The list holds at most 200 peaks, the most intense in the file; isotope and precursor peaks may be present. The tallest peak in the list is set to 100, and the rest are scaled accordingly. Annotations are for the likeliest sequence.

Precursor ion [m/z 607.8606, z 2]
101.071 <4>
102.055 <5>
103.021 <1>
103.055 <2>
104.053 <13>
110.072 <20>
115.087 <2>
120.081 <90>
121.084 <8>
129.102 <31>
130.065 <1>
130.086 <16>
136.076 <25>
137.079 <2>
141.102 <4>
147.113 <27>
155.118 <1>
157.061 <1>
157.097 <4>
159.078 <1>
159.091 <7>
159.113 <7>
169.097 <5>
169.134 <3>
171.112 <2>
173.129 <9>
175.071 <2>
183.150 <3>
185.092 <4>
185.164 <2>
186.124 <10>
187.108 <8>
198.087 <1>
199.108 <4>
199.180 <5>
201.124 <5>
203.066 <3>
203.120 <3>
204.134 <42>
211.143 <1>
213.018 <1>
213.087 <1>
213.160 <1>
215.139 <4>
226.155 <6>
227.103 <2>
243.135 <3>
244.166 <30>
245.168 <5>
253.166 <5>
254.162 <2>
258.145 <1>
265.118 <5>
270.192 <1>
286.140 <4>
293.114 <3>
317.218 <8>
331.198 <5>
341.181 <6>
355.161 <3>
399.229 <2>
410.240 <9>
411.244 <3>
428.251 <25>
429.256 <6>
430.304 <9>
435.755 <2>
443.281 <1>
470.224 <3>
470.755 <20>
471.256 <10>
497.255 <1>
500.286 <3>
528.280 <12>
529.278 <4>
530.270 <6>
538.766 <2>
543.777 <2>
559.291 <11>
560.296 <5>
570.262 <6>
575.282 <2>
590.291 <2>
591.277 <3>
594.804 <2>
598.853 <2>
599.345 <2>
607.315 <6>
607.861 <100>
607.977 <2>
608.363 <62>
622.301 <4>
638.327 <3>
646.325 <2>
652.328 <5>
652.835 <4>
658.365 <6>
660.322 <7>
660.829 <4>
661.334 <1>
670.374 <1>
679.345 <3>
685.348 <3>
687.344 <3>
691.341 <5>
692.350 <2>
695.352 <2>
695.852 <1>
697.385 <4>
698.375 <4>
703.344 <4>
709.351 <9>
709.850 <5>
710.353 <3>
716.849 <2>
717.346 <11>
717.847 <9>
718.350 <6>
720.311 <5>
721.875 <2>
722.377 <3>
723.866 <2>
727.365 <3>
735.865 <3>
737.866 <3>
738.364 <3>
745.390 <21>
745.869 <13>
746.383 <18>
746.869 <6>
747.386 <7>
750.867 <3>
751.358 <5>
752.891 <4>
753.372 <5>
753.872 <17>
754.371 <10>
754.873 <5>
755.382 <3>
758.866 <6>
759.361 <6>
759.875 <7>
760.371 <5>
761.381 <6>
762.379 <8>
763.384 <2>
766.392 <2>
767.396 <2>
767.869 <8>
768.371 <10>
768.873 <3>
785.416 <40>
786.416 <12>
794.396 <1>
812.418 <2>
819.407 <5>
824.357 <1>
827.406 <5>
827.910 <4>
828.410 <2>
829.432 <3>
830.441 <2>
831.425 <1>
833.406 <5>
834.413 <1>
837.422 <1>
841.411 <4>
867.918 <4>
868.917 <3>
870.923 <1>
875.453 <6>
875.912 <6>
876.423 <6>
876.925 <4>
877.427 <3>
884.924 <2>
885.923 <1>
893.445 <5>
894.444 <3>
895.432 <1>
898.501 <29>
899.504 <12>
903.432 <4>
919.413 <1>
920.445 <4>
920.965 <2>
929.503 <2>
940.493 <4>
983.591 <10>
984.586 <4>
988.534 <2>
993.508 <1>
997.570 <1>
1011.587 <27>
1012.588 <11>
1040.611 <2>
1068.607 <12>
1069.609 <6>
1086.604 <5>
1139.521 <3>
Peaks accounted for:
  147.11 y1 +K
  204.13 y2 +G
  317.22 y3 +L
  430.30 y4 +L
  443.28 y8²⁺
  201.12 b2 +SL
  785.42 b7
  898.50 b8 +L
  1011.59 b9 +L
  1068.61 b10 +G
  129.10 y1-H2O
  130.09 y1-NH3
  186.12 y2-H2O
  187.11 y2-NH3
  997.57 y9-NH3
  173.13 a2
  983.59 a9
  1040.61 a10
  598.85 p-H2O²⁺
  607.86 p²⁺
  102.06 imm(E)
  608.36 p²⁺ isotope
  786.42 b7 isotope
  899.50 b8 isotope
  984.59 a9 isotope
  1012.59 b9 isotope
  1069.61 b10 isotope
Candidate peptides:
1. SLERLADLLGK, 0.98
Calculated monoisotopic mass: 1213.7030 Da | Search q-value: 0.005 | Species: Mus musculus | Precursor neutral mass: 1213.707 Da | Residues whose order the peaks leave open: S1-L2, R4-D7

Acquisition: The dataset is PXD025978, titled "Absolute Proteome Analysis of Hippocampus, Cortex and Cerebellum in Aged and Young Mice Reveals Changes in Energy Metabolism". The sample originates from Mus musculus. The sample: strain: C57BL/10J; extract: SDS lysate, MED FASP LysC and trypsin digest. The peptides result from digestion with trypsin. Acquisition details: instrument Q Exactive HF, fragmentation HCD.